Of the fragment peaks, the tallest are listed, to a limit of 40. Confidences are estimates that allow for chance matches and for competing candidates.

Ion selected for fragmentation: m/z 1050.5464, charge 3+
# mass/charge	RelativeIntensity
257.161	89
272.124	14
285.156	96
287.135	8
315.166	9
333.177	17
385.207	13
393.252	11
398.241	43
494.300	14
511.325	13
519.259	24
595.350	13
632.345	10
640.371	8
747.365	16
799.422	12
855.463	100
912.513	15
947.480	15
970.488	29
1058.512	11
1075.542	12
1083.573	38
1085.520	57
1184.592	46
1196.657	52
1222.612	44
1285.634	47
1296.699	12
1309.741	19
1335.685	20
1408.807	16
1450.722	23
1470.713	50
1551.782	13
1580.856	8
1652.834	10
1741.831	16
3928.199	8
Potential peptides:
* (+57.02)-NIILEEGKEILVGDVGQTVDDPYTTFVK (70%)
Annotated peaks:
m/z 393.252: y3
m/z 494.300: y4
m/z 595.350: y5
m/z 855.463: y7
m/z 970.488: y8
m/z 1085.520: y9
m/z 1184.592: y10
m/z 1285.634: y11
m/z 1470.713: y13
m/z 1741.831: y16
m/z 285.156: b2
m/z 398.241: b3
m/z 511.325: b4
m/z 640.371: b5
m/z 1083.573: b9
m/z 1196.657: b10
m/z 1309.741: b11
m/z 1408.807: b12
m/z 1580.856: b14
m/z 1551.782: y14-H2O
m/z 257.161: a2
m/z 272.124: int(VGD)
m/z 287.135: int(GQT)
m/z 315.166: int(EGK)
m/z 385.207: int(LVGD)

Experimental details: The specimen is from Mus musculus. The proteins were cleaved with trypsin. These spectra were measured on timsTOF. Fragment m/z values are singly charged equivalents where a charge could be assigned, and as recorded otherwise.